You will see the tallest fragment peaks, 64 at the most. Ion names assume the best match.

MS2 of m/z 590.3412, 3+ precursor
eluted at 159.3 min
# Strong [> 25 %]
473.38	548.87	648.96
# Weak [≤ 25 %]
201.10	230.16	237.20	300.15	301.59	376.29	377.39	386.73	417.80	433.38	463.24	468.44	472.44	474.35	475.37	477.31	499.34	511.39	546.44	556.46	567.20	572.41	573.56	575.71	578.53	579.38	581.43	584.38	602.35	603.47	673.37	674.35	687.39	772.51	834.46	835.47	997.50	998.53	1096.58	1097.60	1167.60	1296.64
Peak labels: y1 (376.29); y2 (473.38); y2(2+) (237.20); y3 (602.35); y4 (673.37); y5 (772.51); b4 (687.39); b5 (834.46); b5(2+) (417.80); b6 (997.50); b6(2+) (499.34); b7 (1096.58); b7(2+) (548.87); b8 (1167.60); b9 (1296.64); b9(2+) (648.96); y1 13C (377.39); y2 13C (474.35); y3 13C (603.47); y4 13C (674.35); b5 13C (835.47); b6 13C (998.53); b7 13C (1097.60)
Peptide matches: {"[+229.1629]-VVQMFYVAEPK[+229.1629]": 0.99}
PTMs: a TMT 6/10/11-plex tag on the N-terminus and a TMT 6/10/11-plex tag on K11 | Formula: C78[13C]8H135N15[15N]2O20S | Share of listed intensity explained: 87% | Bonds covered: 7 of 10 | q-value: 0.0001 | Protein match: BLOC-2 complex member HPS3 (HPS3, Q969F9) | Position in protein: 630-640 | Protein's organism: Homo sapiens | Neutral mass: 1768.002 Da

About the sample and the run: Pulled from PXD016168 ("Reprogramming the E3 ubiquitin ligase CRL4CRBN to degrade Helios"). The sample was taken from Homo sapiens. Experimental condition: run type: fraction series; strain: Jurkat; material: cells; health: T-cell acute lymphoblastic leukemia cell line; time: 4 hours; tmt channels: vehicle (DMSO) x3, ALV1 1 µM, ALV2 1 µM; fraction: 3. Digest: trypsin. Peptides were fragmented with CID and the spectra were recorded on Orbitrap Fusion Lumos. Expect fragment mass errors of up to 0.5 m/z.